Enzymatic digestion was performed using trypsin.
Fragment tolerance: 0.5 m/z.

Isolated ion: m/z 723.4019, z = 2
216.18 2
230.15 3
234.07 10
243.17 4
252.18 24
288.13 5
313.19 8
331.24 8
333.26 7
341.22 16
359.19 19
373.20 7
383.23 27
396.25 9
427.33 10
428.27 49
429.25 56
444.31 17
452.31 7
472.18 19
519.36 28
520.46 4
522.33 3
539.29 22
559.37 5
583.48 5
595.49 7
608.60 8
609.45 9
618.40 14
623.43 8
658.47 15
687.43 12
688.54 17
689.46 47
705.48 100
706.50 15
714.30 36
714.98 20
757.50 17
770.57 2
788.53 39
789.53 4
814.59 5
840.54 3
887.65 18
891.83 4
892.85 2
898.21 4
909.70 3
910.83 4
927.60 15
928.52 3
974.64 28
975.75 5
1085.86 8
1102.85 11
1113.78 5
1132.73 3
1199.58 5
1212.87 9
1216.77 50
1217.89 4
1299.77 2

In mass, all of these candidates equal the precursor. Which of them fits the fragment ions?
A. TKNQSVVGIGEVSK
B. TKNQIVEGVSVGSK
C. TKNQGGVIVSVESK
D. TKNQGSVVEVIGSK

Best fit: A

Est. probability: 99%
Marked peaks: 216.18 y2-H2O, 230.15 b2, 234.07 y2, 333.26 y3, 472.18 b4, 519.36 y5, 520.46 y5 iso1, 559.37 b5, 658.47 b6, 689.46 y7, 714.30 precursor-H2O^2, 757.50 b7, 770.57 y8-H2O, 788.53 y8, 789.53 y8 iso1, 814.59 b8, 887.65 y9, 909.70 b9-H2O, 927.60 b9, 928.52 b9 iso1, 974.64 y10, 975.75 y10 iso1, 1102.85 y11, 1113.78 b11, 1212.87 b12, 1216.77 y12, 1217.89 y12 iso1, 1299.77 b13